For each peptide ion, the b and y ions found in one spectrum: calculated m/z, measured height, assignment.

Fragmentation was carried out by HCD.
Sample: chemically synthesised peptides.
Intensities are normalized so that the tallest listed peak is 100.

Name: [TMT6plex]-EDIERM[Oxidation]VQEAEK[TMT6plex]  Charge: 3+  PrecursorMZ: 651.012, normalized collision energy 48
359.213 18 b1
376.276 33 y1
436.737 8 b5²⁺
474.240 100 b2
505.318 16 y2
576.355 20 y3
587.324 35 b3
705.398 11 y4
716.366 25 b4
833.457 4 y5
932.525 2 y6

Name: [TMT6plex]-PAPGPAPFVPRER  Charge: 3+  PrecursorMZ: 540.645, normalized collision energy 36
175.119 26 y1
279.161 9 y4²⁺
304.162 3 y2
328.696 4 y5²⁺
398.260 35 b2
402.230 1 y6²⁺
450.756 42 y7²⁺
495.313 1 b3
534.801 7 y9²⁺
552.334 100 b4
557.315 26 y4
563.312 6 y10²⁺
611.838 51 y11²⁺
647.357 10 y12²⁺
649.387 2 b5
656.384 7 y5
658.887 4 b11²⁺
720.424 50 b6
723.409 14 b12²⁺
803.452 9 y6
900.505 30 y7
964.545 8 b8
971.542 5 y8
1063.614 2 b9
1068.595 3 y9
1125.616 3 y10
1222.669 4 y11
1293.706 2 y12

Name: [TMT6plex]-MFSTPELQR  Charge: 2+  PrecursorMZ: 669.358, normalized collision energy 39
175.119 100 y1
303.178 12 y2
361.211 69 b1
416.262 52 y3
508.279 27 b2
545.304 2 y4
595.311 34 b3
642.357 29 y5
696.359 57 b4
743.405 7 y6
830.437 17 y7
922.454 40 b6
977.505 26 y8
1035.538 9 b7
1163.597 7 b8

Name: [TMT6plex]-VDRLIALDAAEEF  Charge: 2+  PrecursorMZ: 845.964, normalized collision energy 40
166.086 14 y1
329.239 4 b1
444.266 8 b2
449.290 8 b6²⁺
505.832 6 b7²⁺
563.345 100 b8²⁺
598.864 26 b9²⁺
600.367 3 b3
634.382 16 b10²⁺
698.904 9 b11²⁺
713.451 1 b4
763.425 2 b12²⁺
826.535 2 b5
897.572 4 b6
1010.656 2 b7
1125.683 15 b8
1196.720 4 b9
1247.663 1 y11
1267.757 2 b10

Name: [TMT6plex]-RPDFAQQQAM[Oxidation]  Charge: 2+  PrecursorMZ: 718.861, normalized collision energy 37
166.053 45 y1
237.090 29 y2
365.149 3 y3
386.271 29 b1
408.732 11 b5²⁺
472.761 50 b6²⁺
483.324 3 b2
536.790 84 b7²⁺
598.351 64 b3
600.820 100 b8²⁺
636.338 36 b9²⁺
745.419 14 b4
816.457 22 b5
944.515 58 b6
1072.574 49 b7
1200.632 19 b8
1271.669 6 b9

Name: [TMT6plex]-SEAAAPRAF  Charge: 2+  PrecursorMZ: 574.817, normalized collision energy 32
166.086 7 y1
317.202 9 b1
393.224 2 y3
446.245 20 b2
456.759 56 b7²⁺
490.277 10 y4
492.277 16 b8²⁺
517.282 13 b3
561.314 7 y5
588.319 41 b4
632.352 11 y6
659.356 100 b5
703.389 36 y7
756.409 3 b6
832.431 19 y8

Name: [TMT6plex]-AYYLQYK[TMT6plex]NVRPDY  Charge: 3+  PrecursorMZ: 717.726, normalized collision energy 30
301.207 67 b1
394.161 83 y3
464.271 67 b2
550.262 17 y4
627.334 100 b3
642.351 17 y8²⁺
694.903 83 b7²⁺
706.380 33 y9²⁺
740.418 50 b4
751.924 83 b8²⁺
762.922 33 y10²⁺
801.458 67 b9²⁺
844.454 33 y11²⁺
868.477 33 b5
925.986 50 y12²⁺

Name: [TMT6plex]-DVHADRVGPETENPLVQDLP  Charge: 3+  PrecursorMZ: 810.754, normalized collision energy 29
116.071 14 y1
229.155 5 y2
345.197 8 b1
444.266 1 b2
540.293 1 b8²⁺
581.324 1 b3
653.341 4 b10²⁺
703.865 4 b11²⁺
767.389 3 b5
768.386 13 b12²⁺
825.408 100 b13²⁺
873.934 10 b14²⁺
930.476 56 b15²⁺
980.010 36 b16²⁺
1044.040 5 b17²⁺
1101.553 33 b18²⁺
1158.095 5 b19²⁺

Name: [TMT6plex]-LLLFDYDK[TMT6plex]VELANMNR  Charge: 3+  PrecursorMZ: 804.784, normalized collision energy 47
175.119 39 y1
289.162 7 y2
343.254 100 b1
420.202 6 y3
456.338 62 b2
534.245 6 y4
569.422 30 b3
605.282 9 y5
652.371 6 y9²⁺
716.491 7 b4
718.366 17 y6
733.937 6 b8²⁺
783.471 2 b9²⁺
791.416 2 y11²⁺
831.518 21 b5
847.409 8 y7
847.992 4 b10²⁺
946.477 6 y8
994.581 2 b6
1109.608 8 b7
1303.735 2 y9

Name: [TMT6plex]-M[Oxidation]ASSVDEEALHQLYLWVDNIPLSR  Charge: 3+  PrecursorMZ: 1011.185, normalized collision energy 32
175.119 30 y1
472.288 81 y4
585.372 11 y5
699.415 52 y6
708.337 48 b11²⁺
721.375 26 b5
772.367 100 b12²⁺
814.442 37 y7
828.909 74 b13²⁺
836.402 19 b6
877.473 33 y14²⁺
910.440 48 b14²⁺
913.510 44 y8
966.982 30 b15²⁺
969.533 11 y16²⁺
1099.589 78 y9
1165.524 26 b9
1212.674 37 y10
1249.140 11 y21²⁺
1278.609 48 b10
1375.737 48 y11
1488.821 26 y12
1616.880 15 y13

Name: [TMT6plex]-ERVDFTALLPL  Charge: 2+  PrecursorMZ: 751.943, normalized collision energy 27
229.155 62 y2
342.239 5 y3
524.785 5 b7²⁺
581.327 34 b8²⁺
637.869 100 b9²⁺
686.395 3 b10²⁺
729.409 2 b4
1048.562 2 b7
1161.646 8 b8
1274.731 31 b9

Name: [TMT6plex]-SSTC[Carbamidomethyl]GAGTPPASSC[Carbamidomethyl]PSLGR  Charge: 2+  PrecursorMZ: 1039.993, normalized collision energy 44
175.119 92 y1
232.140 20 y2
317.202 97 b1
345.224 18 y3
404.234 64 b2
505.282 42 b3
529.309 71 y5
665.313 54 b4
689.340 31 y6
722.334 84 b5
776.372 22 y7
793.371 85 b6
850.393 96 b7
863.404 27 y8
934.441 28 y9
951.440 74 b8
1128.547 100 y11

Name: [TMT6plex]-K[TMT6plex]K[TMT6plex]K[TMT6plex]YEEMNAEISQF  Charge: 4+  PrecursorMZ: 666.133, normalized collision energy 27
166.086 15 y1
294.145 5 y2
381.177 2 y3
575.036 1 b6³⁺
618.716 1 b7³⁺
656.730 5 b8³⁺
680.409 10 b9³⁺
723.423 100 b10³⁺
761.118 44 b11³⁺
790.129 25 b12³⁺
832.815 7 b13³⁺
1084.631 7 b10²⁺